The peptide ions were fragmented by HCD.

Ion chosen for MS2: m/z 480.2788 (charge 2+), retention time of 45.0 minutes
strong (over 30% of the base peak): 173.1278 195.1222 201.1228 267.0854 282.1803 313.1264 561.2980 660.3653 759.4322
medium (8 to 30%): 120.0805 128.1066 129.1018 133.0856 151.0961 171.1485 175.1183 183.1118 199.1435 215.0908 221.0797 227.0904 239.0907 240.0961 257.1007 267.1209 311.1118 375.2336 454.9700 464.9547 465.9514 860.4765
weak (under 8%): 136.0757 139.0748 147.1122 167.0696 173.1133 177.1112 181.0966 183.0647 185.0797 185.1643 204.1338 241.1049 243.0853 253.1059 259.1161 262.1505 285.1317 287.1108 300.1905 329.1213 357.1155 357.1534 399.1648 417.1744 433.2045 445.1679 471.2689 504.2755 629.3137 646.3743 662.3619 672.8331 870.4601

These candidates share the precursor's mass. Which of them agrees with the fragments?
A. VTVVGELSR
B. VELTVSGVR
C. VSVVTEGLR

VTVVGELSR (A). Matching b and y ions: 10 for A, 2 for B and 2 for C.

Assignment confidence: 99%
Labelled peaks:
171.1485: internal VV-CO
173.1278: a(2)
175.1183: y(1)
183.1118: b(2)-H2O
199.1435: internal VV
201.1228: b(2)
262.1505: y(2)
282.1803: b(3)-H2O
300.1905: b(3)
375.2336: y(3)
471.2689: precursor-H2O(2+)
504.2755: y(4)
561.2980: y(5)
660.3653: y(6)
759.4322: y(7)
860.4765: y(8)